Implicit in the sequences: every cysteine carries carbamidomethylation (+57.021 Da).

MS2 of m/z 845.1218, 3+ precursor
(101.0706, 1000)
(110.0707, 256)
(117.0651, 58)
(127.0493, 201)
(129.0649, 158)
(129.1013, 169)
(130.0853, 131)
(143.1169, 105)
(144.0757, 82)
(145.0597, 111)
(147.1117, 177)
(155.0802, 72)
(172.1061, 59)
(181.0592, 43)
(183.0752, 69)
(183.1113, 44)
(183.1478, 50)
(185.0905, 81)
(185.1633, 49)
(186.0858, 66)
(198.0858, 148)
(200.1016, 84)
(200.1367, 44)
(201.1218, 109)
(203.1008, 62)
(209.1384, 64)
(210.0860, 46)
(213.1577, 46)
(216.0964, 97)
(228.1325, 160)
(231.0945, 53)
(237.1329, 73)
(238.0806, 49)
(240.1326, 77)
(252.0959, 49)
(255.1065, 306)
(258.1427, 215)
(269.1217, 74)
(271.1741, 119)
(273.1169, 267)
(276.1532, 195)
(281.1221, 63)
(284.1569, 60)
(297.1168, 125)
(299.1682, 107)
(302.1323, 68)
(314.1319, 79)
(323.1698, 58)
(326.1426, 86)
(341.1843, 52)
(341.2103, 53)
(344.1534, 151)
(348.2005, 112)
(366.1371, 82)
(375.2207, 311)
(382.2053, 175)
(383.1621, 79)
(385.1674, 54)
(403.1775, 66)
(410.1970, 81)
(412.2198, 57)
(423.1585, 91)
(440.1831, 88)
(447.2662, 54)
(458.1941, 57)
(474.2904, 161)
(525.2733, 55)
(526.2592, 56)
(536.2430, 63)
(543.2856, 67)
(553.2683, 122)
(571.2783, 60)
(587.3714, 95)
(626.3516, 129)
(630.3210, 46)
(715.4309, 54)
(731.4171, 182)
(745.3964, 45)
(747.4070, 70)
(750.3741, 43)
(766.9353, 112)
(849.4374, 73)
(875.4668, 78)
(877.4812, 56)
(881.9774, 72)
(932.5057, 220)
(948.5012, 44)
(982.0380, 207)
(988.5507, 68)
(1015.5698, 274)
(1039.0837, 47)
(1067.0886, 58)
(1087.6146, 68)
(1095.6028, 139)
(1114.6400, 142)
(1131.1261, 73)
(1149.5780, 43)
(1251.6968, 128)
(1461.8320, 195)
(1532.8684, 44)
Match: GSQAGGIVTTEAPIHVSNVQLVVEK 0.99
Explained intensity: 75%
Bond coverage: 19 of 24
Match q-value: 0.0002
From protein: Large ribosomal subunit protein uL24 (rplX, Q9L0C9)
Residues: 53-77
Species: Streptomyces coelicolor
Residues the ladder does not order: G1-S2, T10-E11, P13-I14, S17-V19
Matched peaks:
ion	m/z
Q immonium	101.0706
H immonium	110.0707
a2	117.0651
b2-18	127.0493
int AG	129.0649
y1-18	129.1013
y1-17	130.0853
b2	145.0597
y1	147.1117
int QA-28	172.1061
int VT-18	183.1113
int TT-18	185.0905
int IV-28	185.1633
int AGG	186.0858
int SQ-18	198.0858
int QA	200.1016
int VQ-28	200.1367
int VT	201.1218
int TT	203.1008
int HV-28	209.1384
int IV	213.1577
int SQ	216.0964
int VQ	228.1325
int TE	231.0945
int HV	237.1329
b3-18	255.1065
y2-18	258.1427
b3	273.1169
y2	276.1532
int AGGI	299.1682
int TEA	302.1323
b4-18	326.1426
b4	344.1534
int PIH	348.2005
y3	375.2207
b5-18	383.1621
int TTEA	403.1775
b6-18	440.1831
int PIHV	447.2662
b6	458.1941
y4	474.2904
a7	543.2856
b7-18	553.2683
b7	571.2783
y5	587.3714
y11^2+	626.3516
y6	715.4309
y13^2+	731.4171
y14^2+	766.9353
y16^2+	881.9774
y17^2+	932.5057
y18^2+	982.0380
y9	1015.5698
y20^2+	1067.0886
y21^2+	1095.6028
y10	1114.6400
y22^2+	1131.1261
y11	1251.6968
y13	1461.8320
y14	1532.8684

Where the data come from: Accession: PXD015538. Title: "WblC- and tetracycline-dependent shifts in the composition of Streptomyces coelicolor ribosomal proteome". Species of origin: Streptomyces coelicolor A3(2). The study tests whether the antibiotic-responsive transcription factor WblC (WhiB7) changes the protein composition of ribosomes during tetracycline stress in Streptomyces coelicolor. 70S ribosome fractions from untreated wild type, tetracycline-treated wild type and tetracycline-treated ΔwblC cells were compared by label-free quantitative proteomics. Sample conditions: strain: A3(2); material: 70S ribosome fraction; genotype: wild type; treatment: untreated. Protease: trypsin. Setup: Q Exactive, HCD.